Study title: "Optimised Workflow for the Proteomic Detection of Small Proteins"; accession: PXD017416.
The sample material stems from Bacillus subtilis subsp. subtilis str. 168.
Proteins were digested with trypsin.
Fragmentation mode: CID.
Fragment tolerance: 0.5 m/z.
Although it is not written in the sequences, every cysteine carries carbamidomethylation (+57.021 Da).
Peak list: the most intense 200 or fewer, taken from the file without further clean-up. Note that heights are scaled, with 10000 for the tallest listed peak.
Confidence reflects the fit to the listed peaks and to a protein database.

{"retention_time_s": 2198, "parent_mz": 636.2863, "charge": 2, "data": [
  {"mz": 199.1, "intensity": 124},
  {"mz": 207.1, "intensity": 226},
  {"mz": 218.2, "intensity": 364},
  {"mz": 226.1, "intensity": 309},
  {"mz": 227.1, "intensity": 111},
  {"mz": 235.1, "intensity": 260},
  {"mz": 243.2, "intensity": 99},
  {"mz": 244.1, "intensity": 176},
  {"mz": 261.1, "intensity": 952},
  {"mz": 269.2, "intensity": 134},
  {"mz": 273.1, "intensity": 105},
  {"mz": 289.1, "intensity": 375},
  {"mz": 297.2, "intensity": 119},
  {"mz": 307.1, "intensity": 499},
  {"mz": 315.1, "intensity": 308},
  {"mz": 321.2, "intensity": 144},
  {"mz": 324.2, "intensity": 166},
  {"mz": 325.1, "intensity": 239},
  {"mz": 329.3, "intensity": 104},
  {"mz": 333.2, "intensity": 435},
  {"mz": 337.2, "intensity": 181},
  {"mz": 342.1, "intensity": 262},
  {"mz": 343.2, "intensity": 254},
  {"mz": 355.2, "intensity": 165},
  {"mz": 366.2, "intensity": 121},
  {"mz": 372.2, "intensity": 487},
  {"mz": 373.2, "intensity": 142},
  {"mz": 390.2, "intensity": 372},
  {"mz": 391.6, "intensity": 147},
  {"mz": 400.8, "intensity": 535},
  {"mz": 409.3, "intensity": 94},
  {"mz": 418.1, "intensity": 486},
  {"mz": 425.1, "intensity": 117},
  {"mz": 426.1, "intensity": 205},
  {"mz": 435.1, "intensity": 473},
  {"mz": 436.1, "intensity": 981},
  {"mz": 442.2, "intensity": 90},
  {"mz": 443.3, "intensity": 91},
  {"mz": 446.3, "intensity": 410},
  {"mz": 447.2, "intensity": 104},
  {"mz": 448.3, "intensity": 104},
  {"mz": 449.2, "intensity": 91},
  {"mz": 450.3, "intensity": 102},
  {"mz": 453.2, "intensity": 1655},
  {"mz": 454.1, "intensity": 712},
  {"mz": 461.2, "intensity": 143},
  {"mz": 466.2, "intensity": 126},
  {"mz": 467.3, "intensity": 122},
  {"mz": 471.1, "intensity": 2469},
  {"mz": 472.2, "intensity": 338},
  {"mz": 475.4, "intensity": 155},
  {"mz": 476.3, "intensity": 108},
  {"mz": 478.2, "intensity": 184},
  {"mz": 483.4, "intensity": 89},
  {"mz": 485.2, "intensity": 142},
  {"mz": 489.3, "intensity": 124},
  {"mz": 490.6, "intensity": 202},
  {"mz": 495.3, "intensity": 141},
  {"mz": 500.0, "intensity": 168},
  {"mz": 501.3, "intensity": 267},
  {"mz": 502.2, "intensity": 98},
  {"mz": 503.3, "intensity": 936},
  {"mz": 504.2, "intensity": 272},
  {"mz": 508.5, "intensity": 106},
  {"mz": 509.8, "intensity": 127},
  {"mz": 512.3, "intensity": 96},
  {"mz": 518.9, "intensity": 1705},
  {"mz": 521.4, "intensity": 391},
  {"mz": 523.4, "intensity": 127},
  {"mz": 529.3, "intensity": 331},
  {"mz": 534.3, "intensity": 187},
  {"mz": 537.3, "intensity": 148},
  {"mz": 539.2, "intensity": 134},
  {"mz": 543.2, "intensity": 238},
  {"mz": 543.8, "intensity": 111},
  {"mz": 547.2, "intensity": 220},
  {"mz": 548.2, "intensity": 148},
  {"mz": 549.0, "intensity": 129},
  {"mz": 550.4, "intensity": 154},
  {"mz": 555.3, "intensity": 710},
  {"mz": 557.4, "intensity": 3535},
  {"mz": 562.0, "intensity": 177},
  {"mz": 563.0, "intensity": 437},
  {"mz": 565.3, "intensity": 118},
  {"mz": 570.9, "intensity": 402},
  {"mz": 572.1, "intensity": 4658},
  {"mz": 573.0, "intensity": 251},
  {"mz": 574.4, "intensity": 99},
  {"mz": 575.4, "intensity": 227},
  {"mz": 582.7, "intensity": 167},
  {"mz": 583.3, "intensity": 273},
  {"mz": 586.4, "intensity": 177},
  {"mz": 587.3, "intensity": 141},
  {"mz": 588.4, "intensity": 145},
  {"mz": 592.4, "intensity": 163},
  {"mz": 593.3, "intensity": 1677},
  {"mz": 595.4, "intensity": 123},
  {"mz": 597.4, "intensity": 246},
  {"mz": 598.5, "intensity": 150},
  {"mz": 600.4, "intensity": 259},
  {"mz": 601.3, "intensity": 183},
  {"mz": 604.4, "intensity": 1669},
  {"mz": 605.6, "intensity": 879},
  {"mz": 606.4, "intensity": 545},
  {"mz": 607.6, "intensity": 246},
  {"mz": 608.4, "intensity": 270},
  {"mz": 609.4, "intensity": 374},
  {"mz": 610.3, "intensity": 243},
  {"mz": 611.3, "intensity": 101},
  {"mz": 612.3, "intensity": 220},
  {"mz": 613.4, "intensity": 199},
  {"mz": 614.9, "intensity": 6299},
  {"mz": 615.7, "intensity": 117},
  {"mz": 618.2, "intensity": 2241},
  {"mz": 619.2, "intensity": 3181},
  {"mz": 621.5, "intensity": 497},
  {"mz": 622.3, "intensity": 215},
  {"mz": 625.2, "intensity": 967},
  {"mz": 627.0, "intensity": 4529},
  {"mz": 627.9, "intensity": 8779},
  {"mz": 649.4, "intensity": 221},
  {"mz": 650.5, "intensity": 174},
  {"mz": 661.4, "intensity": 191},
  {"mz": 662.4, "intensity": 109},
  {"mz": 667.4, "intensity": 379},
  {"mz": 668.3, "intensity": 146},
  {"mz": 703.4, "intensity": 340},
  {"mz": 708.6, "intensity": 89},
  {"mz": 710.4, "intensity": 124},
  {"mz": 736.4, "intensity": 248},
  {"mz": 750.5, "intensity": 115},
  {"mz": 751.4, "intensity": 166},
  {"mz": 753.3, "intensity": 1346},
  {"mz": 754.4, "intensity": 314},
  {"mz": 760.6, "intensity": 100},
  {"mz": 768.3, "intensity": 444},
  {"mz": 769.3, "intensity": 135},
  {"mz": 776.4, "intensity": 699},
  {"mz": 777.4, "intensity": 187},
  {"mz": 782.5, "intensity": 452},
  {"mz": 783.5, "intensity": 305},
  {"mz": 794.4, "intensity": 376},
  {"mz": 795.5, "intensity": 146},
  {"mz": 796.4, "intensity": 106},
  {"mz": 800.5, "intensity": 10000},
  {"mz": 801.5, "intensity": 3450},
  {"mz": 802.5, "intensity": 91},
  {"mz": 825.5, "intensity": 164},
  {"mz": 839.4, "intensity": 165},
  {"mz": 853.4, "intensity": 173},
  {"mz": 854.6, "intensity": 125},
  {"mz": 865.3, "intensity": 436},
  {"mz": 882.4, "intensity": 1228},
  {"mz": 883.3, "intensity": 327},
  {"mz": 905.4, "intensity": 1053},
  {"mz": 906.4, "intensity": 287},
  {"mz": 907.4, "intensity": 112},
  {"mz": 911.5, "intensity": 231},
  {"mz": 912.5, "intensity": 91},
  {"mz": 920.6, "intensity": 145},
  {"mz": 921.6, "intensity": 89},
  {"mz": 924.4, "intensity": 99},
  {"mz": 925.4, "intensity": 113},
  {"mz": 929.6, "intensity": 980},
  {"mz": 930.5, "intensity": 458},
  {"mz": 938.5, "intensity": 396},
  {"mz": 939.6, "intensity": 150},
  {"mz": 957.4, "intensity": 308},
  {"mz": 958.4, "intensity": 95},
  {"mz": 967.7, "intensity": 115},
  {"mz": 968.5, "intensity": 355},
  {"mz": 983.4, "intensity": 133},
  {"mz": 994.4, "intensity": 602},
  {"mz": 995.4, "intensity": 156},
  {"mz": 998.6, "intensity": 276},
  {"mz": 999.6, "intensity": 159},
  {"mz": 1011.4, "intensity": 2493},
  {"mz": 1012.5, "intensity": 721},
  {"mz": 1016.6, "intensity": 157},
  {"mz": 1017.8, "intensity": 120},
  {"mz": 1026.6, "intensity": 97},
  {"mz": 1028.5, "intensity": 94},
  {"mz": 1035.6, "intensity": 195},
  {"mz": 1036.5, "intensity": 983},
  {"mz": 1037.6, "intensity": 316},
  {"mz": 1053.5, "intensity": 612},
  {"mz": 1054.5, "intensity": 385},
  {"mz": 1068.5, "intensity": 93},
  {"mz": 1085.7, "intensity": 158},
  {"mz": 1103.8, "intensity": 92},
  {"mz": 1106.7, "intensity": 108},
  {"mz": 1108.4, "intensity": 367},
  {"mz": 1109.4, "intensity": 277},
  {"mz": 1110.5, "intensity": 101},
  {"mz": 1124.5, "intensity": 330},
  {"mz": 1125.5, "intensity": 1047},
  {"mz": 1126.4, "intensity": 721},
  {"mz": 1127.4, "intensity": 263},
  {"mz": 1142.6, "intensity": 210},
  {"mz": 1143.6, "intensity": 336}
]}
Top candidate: (+43.01)-DRYFQEENK
Probability: 60%
Observed mass: 1270.558 Da
Peak labels: 261.1 -> y2; 315.1 -> b2; 372.2 -> y3-18; 390.2 -> y3; 501.3 -> y4-18; 502.2 -> y4-18 isotope; 557.4 -> y8^2; 625.2 -> b4; 627.0 -> parent-18^2; 736.4 -> b5-17; 753.3 -> b5; 754.4 -> b5 isotope; 776.4 -> y6-18; 777.4 -> y6-18 isotope; 794.4 -> y6; 795.5 -> y6 isotope; 865.3 -> b6-17; 882.4 -> b6; 883.3 -> b6 isotope; 957.4 -> y7; 958.4 -> y7 isotope; 994.4 -> b7-17; 995.4 -> b7-17 isotope; 1011.4 -> b7; 1012.5 -> b7 isotope; 1108.4 -> b8-17; 1109.4 -> b8-17 isotope; 1125.5 -> b8; 1126.4 -> b8 isotope